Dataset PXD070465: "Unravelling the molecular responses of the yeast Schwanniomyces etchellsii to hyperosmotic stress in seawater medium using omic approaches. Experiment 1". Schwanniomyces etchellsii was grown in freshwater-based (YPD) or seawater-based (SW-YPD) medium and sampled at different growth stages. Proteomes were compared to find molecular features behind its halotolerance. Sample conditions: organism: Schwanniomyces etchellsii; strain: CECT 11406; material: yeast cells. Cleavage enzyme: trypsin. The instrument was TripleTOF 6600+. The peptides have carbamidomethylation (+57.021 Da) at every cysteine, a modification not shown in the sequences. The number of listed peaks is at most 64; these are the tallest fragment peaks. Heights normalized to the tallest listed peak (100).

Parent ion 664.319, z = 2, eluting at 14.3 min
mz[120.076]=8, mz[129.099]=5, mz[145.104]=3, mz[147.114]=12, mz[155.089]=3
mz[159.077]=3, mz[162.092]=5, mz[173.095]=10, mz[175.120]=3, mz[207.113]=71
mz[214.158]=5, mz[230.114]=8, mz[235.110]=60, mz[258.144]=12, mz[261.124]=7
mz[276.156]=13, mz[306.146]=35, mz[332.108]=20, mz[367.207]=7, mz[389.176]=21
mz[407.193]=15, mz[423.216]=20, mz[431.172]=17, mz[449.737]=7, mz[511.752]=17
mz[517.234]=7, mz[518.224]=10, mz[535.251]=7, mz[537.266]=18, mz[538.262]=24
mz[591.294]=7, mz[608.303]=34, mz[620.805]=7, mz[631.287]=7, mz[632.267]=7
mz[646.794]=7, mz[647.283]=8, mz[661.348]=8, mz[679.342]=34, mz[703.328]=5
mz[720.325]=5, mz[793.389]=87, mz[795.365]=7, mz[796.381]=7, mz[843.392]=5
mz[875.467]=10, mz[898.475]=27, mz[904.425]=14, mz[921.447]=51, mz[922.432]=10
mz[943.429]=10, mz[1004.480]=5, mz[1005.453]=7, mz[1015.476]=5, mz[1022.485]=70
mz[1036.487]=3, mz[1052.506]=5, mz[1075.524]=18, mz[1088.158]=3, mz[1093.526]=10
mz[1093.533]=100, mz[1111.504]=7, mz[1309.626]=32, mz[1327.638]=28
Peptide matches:
1. SFATQNAANFEK (confidence 0.99)
PTMs: none | Share of listed intensity explained: 66% | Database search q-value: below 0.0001 | Neutral mass: 1326.623 Da
Fragment annotation: {"y1": 147.114, "a2": 207.113, "int TQ": 230.114, "b2": 235.110, "y2-H2O": 258.144, "y2": 276.156, "b3": 306.146, "b4-H2O": 389.176, "b4": 407.193, "y3": 423.216, "y9++": 511.752, "b5-H2O": 517.234, "b5-NH3": 518.224, "b5": 535.251, "y4": 537.266, "y10-H2O++": 538.262, "y5": 608.303, "y11++": 620.805, "b6-H2O": 631.287, "b6-NH3": 632.267, "y6": 679.342, "b7": 720.325, "y7": 793.389, "y8-NH3": 904.425, "y8": 921.447, "y9-H2O": 1004.480, "y9-NH3": 1005.453, "y9": 1022.485, "y10-H2O": 1075.524, "y10": 1093.526, "precursor": 1327.638}